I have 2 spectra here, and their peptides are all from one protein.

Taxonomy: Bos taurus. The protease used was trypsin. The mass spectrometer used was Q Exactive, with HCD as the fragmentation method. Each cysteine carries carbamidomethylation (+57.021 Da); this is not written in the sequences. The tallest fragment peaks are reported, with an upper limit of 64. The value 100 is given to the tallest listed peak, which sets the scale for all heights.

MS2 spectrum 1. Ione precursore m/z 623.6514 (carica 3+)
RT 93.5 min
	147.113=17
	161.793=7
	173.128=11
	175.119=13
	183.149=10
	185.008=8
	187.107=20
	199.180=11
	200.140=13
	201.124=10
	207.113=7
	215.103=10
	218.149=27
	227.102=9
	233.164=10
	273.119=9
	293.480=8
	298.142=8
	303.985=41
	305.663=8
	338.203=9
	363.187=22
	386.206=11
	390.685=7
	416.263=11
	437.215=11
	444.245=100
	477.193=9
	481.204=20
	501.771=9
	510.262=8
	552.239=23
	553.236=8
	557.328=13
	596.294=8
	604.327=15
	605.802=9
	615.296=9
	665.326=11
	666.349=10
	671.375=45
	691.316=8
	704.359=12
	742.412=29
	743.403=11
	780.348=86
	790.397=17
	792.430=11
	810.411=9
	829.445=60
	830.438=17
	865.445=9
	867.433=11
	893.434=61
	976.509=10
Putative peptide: DDIHALDIFSANLPEAK 99%
Fragment matches: 147.113 [y1]; 200.140 [y2-H2O]; 201.124 [y2-NH3]; 218.149 [y2]; 227.102 [int PE]; 273.119 [int SAN]; 298.142 [int PEA]; 386.206 [int SANL]; 390.685 [b7 2+]; 437.215 [int DIHA]; 444.245 [y4]; 481.204 [b4]; 552.239 [b5]; 557.328 [y5]; 665.326 [b6]; 671.375 [y6]; 742.412 [y7]; 780.348 [b7]; 829.445 [y8]; 865.445 [a8]; 893.434 [b8]; 976.509 [y9]

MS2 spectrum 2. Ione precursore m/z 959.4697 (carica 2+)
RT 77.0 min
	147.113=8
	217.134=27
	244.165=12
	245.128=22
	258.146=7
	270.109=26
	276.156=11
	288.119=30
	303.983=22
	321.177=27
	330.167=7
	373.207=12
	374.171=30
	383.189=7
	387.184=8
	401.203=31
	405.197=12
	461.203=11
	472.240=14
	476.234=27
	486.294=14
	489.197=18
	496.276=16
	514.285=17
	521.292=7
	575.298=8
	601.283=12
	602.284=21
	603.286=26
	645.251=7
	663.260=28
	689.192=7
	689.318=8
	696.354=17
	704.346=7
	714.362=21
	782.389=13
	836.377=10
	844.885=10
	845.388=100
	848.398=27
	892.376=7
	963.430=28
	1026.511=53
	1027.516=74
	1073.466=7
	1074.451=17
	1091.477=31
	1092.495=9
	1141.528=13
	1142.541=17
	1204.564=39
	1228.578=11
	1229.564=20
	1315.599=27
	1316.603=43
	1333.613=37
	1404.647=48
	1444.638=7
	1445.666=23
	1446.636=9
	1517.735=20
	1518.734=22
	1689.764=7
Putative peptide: ASEILAELQDGSEVAEEK 99%
Fragment matches: 147.113 [y1]; 258.146 [y2-H2O]; 270.109 [b3-H2O]; 276.156 [y2]; 288.119 [b3]; 330.167 [int SEI]; 373.207 [a4]; 383.189 [b4-H2O]; 387.184 [y3-H2O]; 401.203 [b4]; 405.197 [y3]; 476.234 [y4]; 486.294 [a5]; 496.276 [b5-H2O]; 514.285 [b5]; 575.298 [y5]; 696.354 [b7-H2O]; 704.346 [y6]; 714.362 [b7]; 848.398 [y8]; 963.430 [y9]; 1073.466 [y10-H2O]; 1074.451 [y10-NH3]; 1091.477 [y10]; 1204.564 [y11]; 1315.599 [y12-H2O]; 1316.603 [y12-H2O isotope]; 1333.613 [y12]; 1404.647 [y13]; 1517.735 [y14]; 1518.734 [y14 isotope]
Likely interfering peptide: LDPFESSDPFSSSTVSSK/2 at m/z 958.94, with 321.177 [y3]; 521.292 [y5]; 602.284 [b5]; 689.318 [b6]; 782.389 [y8]; 1026.511 [y10]; 1141.528 [y11]; 1444.638 [y14]

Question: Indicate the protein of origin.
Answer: E3 ubiquitin-protein ligase RNF213 (LOC509283, A0A3Q1LV49).